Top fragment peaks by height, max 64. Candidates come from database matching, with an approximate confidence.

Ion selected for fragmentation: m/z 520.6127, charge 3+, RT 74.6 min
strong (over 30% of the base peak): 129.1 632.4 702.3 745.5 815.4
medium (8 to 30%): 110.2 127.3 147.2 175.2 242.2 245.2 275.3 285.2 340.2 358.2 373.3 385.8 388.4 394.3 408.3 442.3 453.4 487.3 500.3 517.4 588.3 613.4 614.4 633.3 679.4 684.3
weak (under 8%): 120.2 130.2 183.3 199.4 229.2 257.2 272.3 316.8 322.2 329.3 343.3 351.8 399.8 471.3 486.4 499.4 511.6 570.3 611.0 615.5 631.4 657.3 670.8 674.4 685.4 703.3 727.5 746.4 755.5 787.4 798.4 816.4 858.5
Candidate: AMHFTNLLDELKK - high, 99%
Precursor error: -0.9 ppm; Explained intensity: 72%; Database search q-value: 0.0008; Species: Salmonella phage; Termini: one end was not made by the enzyme; Stretches of unproven order: A1-M2
Peak labels: 110.2 Imm-H, 120.2 Imm-F, 129.1 y1-H2O, 147.2 y1, 175.2 a2, 257.2 y2-H2O, 275.3 y2, 316.8 y5++, 322.2 b3-H2O, 340.2 b3, 351.8 b6++, 373.3 y6++, 388.4 y3, 408.3 b7++, 453.4 y11+++, 487.3 b4, 499.4 y4-H2O, 500.3 y4-NH3, 517.4 y4, 570.3 b5-H2O, 588.3 b5, 611.0 y10++, 632.4 y5, 633.3 y5 isotope, 679.4 y11++, 684.3 b6-H2O, 685.4 b6-H2O isotope, 702.3 b6, 703.3 b6 isotope, 727.5 y6-H2O, 745.5 y6, 746.4 y6 isotope, 798.4 b7-NH3, 815.4 b7, 816.4 b7 isotope, 858.5 y7

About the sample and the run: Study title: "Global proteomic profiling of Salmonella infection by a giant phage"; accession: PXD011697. Sample from Salmonella phage SPN3US. The study asks whether mass spectrometry can characterise the proteome of the giant Salmonella phage SPN3US during liquid infection of Salmonella Typhimurium. Cultures were infected with phage or mock-infected with buffer and sampled at several time points after infection. Whole-cell proteins were separated by SDS-PAGE and each lane was cut into slices for LC-MS/MS. Sample conditions: material: cells; medium: M9CA medium with glucose. Digestion: trypsin. Instrument of acquisition: Orbitrap Fusion Lumos. Fragment tolerance: 0.5 m/z.